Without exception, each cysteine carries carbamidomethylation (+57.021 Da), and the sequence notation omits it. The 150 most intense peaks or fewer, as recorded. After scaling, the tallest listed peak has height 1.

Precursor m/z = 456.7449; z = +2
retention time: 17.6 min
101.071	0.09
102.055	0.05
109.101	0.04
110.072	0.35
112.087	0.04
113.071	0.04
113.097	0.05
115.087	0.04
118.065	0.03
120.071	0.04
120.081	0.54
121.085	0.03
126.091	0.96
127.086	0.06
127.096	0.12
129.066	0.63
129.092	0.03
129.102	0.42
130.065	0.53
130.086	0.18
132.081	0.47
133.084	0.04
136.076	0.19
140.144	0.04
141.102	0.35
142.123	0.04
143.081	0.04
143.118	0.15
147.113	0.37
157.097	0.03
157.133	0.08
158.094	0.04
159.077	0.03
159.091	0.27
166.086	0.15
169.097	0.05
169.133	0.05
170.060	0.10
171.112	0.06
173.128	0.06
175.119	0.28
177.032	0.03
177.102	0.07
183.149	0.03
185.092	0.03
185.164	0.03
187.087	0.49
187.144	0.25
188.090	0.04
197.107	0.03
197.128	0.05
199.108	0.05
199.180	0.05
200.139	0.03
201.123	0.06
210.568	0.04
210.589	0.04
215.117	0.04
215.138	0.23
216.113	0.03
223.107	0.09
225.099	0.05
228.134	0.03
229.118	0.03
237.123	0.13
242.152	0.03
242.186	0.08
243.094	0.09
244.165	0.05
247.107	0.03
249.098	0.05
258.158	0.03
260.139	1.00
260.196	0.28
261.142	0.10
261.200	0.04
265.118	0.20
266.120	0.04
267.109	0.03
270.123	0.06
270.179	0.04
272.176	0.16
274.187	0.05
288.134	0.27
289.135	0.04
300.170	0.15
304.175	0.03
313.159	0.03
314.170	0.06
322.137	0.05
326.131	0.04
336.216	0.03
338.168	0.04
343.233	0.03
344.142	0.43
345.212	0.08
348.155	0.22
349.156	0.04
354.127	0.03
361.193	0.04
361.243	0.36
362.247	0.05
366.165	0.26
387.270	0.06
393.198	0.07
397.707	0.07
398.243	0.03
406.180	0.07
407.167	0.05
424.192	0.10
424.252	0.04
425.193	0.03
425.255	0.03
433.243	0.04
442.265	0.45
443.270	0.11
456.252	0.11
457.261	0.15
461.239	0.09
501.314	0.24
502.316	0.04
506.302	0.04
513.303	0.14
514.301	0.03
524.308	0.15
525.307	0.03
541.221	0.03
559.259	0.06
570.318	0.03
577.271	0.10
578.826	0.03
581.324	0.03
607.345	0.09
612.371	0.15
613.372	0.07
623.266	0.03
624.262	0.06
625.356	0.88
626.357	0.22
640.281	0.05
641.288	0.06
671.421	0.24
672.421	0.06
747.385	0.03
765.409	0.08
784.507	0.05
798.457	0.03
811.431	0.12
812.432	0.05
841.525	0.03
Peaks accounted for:
mz,ion
147.113,y1+
260.196,y2+
361.243,y3+
524.308,y4+
625.356,y5+
811.431,y6+
288.134,b2+
129.102,y1-H2O+
130.086,y1-NH3+
242.186,y2-H2O+
343.233,y3-H2O+
506.302,y4-H2O+
607.345,y5-H2O+
304.175,y5-H2O++
397.707,y6-NH3++
270.123,b2-H2O+
260.139,a2+
361.193,a3+
348.155,internal-TYT-H2O
366.165,internal-TYT
136.076,immonium Y
159.091,immonium W
261.142,a2+ isotope
261.200,y2+ isotope
289.135,b2+ isotope
349.156,internal-TYT-H2O isotope
362.247,y3+ isotope
525.307,y4+ isotope
626.357,y5+ isotope
812.432,y6+ isotope
Proposed sequence: TWTYTLK
Probability correct: 99%
Formula: C44H65N9O12; Calculated mass: 911.4753 Da; Matched intensity: 32%; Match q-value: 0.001; Source protein: BldKB, putative ABC transport system lipoprotein (bldKB, Q93IU2); Residues the ladder does not order: none

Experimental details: The sample material stems from Streptomyces coelicolor. Conditions of this sample: strain: M145; material: mycelium cells; medium: TSB with 50 mM glucose; time: log phase, 2 days. Enzymatic digestion was performed using trypsin. The instrument was Q Exactive HF-X, and the fragmentation method was HCD.